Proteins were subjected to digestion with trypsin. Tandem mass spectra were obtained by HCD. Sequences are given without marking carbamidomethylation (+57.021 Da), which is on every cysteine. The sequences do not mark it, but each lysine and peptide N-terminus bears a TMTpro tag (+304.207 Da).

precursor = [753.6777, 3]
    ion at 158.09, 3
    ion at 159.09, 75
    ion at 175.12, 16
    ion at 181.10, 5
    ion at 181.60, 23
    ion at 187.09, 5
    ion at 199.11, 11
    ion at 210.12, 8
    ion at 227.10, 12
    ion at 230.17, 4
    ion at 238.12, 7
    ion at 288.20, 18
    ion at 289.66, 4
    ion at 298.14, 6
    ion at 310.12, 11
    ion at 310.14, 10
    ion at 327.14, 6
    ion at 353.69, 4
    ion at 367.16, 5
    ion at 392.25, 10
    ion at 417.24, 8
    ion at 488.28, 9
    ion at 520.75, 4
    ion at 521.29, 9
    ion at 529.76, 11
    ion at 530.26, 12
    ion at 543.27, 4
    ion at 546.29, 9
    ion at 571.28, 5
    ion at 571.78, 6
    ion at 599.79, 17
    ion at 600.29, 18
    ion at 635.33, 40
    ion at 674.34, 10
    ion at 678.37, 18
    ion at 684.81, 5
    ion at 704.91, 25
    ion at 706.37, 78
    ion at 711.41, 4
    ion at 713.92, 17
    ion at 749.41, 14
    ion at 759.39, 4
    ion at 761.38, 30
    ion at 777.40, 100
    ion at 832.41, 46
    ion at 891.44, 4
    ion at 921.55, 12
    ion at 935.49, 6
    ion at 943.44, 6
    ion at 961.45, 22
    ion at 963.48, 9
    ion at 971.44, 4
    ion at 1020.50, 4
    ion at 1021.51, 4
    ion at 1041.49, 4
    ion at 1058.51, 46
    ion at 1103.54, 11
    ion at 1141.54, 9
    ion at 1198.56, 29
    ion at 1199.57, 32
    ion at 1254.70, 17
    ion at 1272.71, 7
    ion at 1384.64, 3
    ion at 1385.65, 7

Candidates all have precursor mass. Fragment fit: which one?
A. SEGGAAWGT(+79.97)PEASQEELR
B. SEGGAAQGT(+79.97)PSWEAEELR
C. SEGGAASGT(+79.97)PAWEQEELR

A. b and y ions that find a matching peak: 17 for A, 9 for B and 10 for C.

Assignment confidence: firm, 99%
Ions assigned: 777.40: b6 | 706.37: b5 | 159.09: Imm-W | 832.41: y7 | 1058.51: y9 | 635.33: b4 | 1199.57: y11-98 iso1 | 761.38: y6 | 1198.56: y11-98 | 961.45: y8 | 288.20: y2 | 678.37: a5 | 600.29: y11-98^2 iso1 | 599.79: y11-98^2 | 175.12: y1 | 749.41: a6 | 530.26: y9^2 iso1 | 227.10: PE internal | 1103.54: b9-98 | 529.76: y9^2 | 199.11: PE-28 internal | 392.25: b1 | 674.34: y5 | 1141.54: y10-98 | 963.48: b7 | 546.29: y4 | 521.29: b2 | 417.24: y3 | 571.78: y10-98^2 iso1 | 943.44: y8-18 | 935.49: a7 | 298.14: PEA internal | 571.28: y10-98^2 | 759.39: b6-18 | 1021.51: b8 iso1 | 520.75: y9-18^2 | 1020.50: b8 | 1384.64: y12-98 | 158.09: y1-17